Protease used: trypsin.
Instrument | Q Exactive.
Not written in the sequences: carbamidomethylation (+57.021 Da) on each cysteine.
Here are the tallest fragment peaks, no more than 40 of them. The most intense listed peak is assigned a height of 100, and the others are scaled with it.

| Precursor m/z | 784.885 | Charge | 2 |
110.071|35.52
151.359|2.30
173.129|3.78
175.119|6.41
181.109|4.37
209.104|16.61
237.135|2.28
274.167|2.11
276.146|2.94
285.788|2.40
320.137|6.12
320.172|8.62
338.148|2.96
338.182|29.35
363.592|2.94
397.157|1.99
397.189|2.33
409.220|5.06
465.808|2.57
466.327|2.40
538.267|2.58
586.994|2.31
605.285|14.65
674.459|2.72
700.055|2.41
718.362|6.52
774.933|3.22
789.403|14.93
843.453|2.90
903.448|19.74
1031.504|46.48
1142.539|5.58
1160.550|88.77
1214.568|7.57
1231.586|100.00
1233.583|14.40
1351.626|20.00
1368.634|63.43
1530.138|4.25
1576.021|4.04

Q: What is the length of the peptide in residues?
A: Number of residues: 14.

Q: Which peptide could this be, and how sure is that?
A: TVHAEQNAICQAAR
Chance of being right: 99%

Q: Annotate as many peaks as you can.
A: 110.071 -> H immonium | 173.129 -> a2 | 175.119 -> y1 | 181.109 -> internal HA-CO | 209.104 -> internal HA | 237.135 -> internal VH | 320.137 -> internal HAE-H2O | 320.172 -> b3-H2O | 338.148 -> internal HAE | 338.182 -> b3 | 409.220 -> b4 | 538.267 -> b5 | 605.285 -> y5 | 718.362 -> y6 | 789.403 -> y7 | 903.448 -> y8 | 1031.504 -> y9 | 1142.539 -> y10-H2O | 1160.550 -> y10 | 1214.568 -> y11-NH3 | 1231.586 -> y11 | 1351.626 -> y12-NH3 | 1368.634 -> y12

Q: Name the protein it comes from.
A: Cell division protein DedD (FUT82_00650, A0A0B7GUI1, Treponema phagedenis), residues 84 to 97.

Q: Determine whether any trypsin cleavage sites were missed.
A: No, none.